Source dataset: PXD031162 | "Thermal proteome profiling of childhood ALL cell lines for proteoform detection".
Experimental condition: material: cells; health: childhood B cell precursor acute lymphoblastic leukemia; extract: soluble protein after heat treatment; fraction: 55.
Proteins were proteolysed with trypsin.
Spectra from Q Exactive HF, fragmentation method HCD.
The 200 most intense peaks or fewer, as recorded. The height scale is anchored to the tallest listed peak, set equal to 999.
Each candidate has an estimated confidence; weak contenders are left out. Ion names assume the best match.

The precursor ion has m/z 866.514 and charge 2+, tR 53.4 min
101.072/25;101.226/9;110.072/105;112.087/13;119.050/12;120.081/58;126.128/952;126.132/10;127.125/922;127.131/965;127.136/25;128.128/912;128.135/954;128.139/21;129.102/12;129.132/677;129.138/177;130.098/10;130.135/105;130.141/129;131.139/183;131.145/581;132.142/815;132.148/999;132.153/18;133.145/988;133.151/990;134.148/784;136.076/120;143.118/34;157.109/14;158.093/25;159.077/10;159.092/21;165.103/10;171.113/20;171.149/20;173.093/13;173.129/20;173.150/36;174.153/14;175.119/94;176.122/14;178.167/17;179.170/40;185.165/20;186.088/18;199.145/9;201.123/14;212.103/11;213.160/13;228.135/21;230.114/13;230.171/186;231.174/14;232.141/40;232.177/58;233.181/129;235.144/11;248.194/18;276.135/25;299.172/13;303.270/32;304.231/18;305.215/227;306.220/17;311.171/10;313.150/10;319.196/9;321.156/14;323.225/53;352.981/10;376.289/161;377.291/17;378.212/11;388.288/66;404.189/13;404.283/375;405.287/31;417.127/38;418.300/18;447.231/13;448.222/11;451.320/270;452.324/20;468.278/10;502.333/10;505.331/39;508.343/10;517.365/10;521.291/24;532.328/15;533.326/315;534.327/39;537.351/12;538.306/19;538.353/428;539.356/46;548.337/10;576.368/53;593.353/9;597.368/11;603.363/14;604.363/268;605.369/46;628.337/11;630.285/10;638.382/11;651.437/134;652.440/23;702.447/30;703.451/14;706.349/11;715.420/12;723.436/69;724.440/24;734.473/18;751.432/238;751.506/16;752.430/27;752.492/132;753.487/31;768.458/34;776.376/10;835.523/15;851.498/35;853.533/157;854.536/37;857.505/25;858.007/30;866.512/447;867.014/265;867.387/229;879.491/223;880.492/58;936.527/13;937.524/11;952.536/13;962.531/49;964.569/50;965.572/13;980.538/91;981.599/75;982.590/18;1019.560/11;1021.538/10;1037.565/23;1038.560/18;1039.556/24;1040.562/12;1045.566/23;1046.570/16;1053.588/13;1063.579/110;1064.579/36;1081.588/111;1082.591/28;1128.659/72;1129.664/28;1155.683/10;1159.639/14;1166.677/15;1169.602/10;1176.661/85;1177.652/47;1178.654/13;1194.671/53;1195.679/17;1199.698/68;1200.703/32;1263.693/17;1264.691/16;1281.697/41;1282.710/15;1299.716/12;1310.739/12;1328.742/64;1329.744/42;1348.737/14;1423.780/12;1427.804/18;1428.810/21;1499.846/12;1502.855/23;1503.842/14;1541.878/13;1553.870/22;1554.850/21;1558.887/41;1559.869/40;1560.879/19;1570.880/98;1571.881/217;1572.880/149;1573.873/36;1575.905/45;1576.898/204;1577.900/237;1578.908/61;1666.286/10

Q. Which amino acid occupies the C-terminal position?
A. Lysine, K.

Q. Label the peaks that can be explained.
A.
y1 +K(tmtpro) 451.320
y2 +S 538.353
y3 +I 651.437
y4 +T 752.492
y5 +T 853.533
y6 +Q 981.599
y7 +F 1128.659
y8 +A 1199.698
y9 +E 1328.742
b1 +(tmtpro)-V 404.283
b2 +E 533.326
b3 +A 604.363
b4 +F 751.432
b5 +Q 879.491
b6 +T 980.538
b7 +T 1081.588
b8 +I 1194.671
b9 +S 1281.697
y4-H2O 734.473
y5-H2O 835.523
y6-NH3 964.569
y9-H2O 1310.739
b6-H2O 962.531
b7-H2O 1063.579
b8-H2O 1176.661
b9-H2O 1263.693
a1 376.289
a2 505.331
a3 576.368
a4 723.436
a5 851.498
a7 1053.588
a8 1166.677
precursor-H2O++ 857.505
precursor++ 866.512
internal-IS-CO 173.129
internal-IS 201.123
internal-QT-H2O 212.103
internal-QT 230.114
internal-FQ 276.135
internal-AFQT 448.222
imm Q 101.072
imm F 120.081
cleaved tag 305.215
reporter ion 126.128
reporter ion 126.132
reporter ion 127.125
reporter ion 127.131
reporter ion 127.136
reporter ion 128.128
reporter ion 128.135
reporter ion 128.139
reporter ion 129.132
reporter ion 129.138
reporter ion 130.135
reporter ion 130.141
reporter ion 131.139
reporter ion 131.145
reporter ion 132.142
reporter ion 132.148
reporter ion 132.153
reporter ion 133.145
reporter ion 133.151
reporter ion 134.148
cleaved tag iso1 306.220
a1 iso1 377.291
b1 iso1 405.287
y1 iso1 452.324
b2 iso1 534.327
y2 iso1 539.356
b3 iso1 605.369
y3 iso1 652.440
a4 iso1 724.440
b4 iso1 752.430
y5 iso1 854.536
precursor-H2O++ iso1 858.007
precursor++ iso1 867.014
b5 iso1 880.492
y6-NH3 iso1 965.572
b7-H2O iso1 1064.579
b7 iso1 1082.591
y7 iso1 1129.664
b8 iso1 1195.679
y8 iso1 1200.703
b9-H2O iso1 1264.691
b9 iso1 1282.710
y9 iso1 1329.744

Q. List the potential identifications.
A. (tmtpro)-VEAFQTTISK(tmtpro) 0.99